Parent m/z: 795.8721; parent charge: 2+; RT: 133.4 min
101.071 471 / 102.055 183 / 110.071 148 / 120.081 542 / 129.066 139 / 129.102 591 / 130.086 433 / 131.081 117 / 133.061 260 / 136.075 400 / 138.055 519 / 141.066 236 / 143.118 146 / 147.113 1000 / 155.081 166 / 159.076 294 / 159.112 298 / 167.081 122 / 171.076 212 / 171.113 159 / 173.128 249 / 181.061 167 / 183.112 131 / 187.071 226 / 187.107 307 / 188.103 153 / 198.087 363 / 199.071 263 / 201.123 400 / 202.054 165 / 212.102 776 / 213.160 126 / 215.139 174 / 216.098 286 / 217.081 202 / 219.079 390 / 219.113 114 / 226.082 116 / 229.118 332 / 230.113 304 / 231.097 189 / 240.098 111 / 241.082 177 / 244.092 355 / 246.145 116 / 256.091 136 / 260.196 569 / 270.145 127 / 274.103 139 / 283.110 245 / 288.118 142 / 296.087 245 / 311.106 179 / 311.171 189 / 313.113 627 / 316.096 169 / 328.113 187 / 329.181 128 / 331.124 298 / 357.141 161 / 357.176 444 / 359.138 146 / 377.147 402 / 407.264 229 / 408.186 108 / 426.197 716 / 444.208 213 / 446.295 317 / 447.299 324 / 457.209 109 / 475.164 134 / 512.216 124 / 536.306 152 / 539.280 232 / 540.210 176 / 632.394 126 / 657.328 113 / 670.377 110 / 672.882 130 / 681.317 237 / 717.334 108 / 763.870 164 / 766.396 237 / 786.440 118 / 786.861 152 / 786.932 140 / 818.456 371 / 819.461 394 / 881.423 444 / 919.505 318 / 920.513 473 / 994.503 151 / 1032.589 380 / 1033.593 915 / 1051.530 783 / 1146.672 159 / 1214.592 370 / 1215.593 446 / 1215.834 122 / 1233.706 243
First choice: ASAM(ox)YGIDTEEFLK
Estimated probability: 0.99
Monoisotopic mass: 1589.7283 Da | Mass error: +0.8 ppm | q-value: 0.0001 | Neutral mass: 1589.730 Da | Order not shown by the fragments: A1-S2, T9-E10
Fragment assignments:
102.055  E immonium
120.081  F immonium
129.102  y1-H2O
130.086  y1-NH3
131.081  a2
136.075  Y immonium
141.066  b2-H2O
147.113  y1
159.076  b2
212.102  b3-H2O
230.113  b3
260.196  y2
359.138  b4-H2O
377.147  b4
407.264  y3
475.164  internal-DTEE
512.216  a5
536.306  y4
540.210  b5
681.317  y11^2
763.870  precursor-CH4SO^2
766.396  y6
786.861  precursor-H2O^2
881.423  y7
994.503  y8
1051.530  y9
1214.592  y10
1215.593  y10 M+1
Apparently also in the isolation window: IDQSILTGESVSVIK, 2+, precursor 794.94. Ions: b2 229.118, b3 357.176, b4 444.208, y4 446.295, y6 632.394, b6 670.377, y8 818.456, y9 919.505, y10 1032.589

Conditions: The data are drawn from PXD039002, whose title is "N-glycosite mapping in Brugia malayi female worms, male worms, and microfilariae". Sample source (organism): Brugia malayi. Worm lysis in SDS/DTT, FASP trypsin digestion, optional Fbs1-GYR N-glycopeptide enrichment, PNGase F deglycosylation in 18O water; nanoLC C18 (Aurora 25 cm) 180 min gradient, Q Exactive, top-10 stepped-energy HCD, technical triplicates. Sample details: material: whole worms; time: adult male; treatment: PNGase F deglycosylation in 18O water; extract: total tryptic peptides (no enrichment). The protease used was trypsin. What were the spectra measured on? Q Exactive.